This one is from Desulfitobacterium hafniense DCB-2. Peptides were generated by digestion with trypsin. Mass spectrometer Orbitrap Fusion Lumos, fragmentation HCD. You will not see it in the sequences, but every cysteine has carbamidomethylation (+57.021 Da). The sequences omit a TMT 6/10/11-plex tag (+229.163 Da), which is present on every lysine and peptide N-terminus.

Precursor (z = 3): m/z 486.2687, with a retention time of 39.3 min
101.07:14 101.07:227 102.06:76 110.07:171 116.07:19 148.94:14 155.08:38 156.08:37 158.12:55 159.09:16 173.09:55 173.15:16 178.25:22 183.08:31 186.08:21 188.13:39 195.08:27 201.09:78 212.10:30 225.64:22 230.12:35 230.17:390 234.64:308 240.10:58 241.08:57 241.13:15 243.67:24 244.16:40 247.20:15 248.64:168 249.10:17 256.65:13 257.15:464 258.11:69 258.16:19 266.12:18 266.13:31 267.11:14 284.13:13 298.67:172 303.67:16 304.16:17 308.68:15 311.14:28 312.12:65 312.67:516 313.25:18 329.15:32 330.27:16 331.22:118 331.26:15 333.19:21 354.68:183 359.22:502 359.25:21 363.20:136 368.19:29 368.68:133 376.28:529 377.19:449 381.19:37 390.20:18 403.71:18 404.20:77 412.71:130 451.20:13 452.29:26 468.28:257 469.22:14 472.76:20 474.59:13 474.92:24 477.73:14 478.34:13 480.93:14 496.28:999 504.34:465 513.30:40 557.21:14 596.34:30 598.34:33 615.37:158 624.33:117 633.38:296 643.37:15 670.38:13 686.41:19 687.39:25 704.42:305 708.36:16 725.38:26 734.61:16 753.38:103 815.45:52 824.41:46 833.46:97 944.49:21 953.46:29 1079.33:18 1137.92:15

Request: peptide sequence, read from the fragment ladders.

The neutral mass calculated from the precursor m/z 486.2687 and charge 3+ is 1455.784 Da.

y ions in order from the C-terminus, measured from water plus a proton (19.018):
y1 376.28: +357.26 = K(+229.16)
y2 504.34: +128.06 = Q
y3 633.38: +129.04 = E
y4 704.42: +71.04 = A
y5 833.46: +129.04 = E
Gap between the last y ion and the whole peptide (MH+): 623.33 = residues not identified by this step

b ions in order from the N-terminus, measured from a proton (1.007):
b1 359.22: +358.21 = E with the terminal +229.16
b2 496.28: +137.06 = H
b3 624.33: +128.05 = Q
b4 753.38: +129.05 = E
b5 824.41: +71.03 = A
b6 953.46: +129.05 = E
Delta (MH+ - H2O - last b): 485.32 = tentatively K(+229.16) + Q, order unknown

The peptide comes out as EHQEAEQK, calculated mass 1455.772 Da.

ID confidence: near certain
Assignments: 101.07: imm. Q, 102.06: imm. E, 110.07: imm. H, 173.09: int(EA-CO), 183.08: int(EA-H2O), 201.09: int(EA), 230.12: int(QE-CO), 230.17: cleaved tag, 240.10: int(QE-H2O), 244.16: y2-NH3++, 248.64: b2++, 258.11: int(QE), 266.13: int(HQ), 303.67: b3-H2O++, 304.16: b3-NH3++, 308.68: y3-NH3++, 311.14: int(QEA-H2O), 312.67: b3++, 329.15: int(QEA), 331.22: a1, 359.22: b1, 359.25: y1-NH3, 368.19: b4-H2O++, 368.68: b4-NH3++, 376.28: y1, 377.19: b4++, 403.71: b5-H2O++, 404.20: b5-NH3++, 412.71: b5++, 468.28: a2, 496.28: b2, 504.34: y2, 596.34: a3, 615.37: y3-H2O, 624.33: b3, 633.38: y3, 686.41: y4-H2O, 687.39: y4-NH3, 704.42: y4, 725.38: a4, 753.38: b4, 815.45: y5-H2O, 824.41: b5, 833.46: y5, 944.49: y6-NH3, 953.46: b6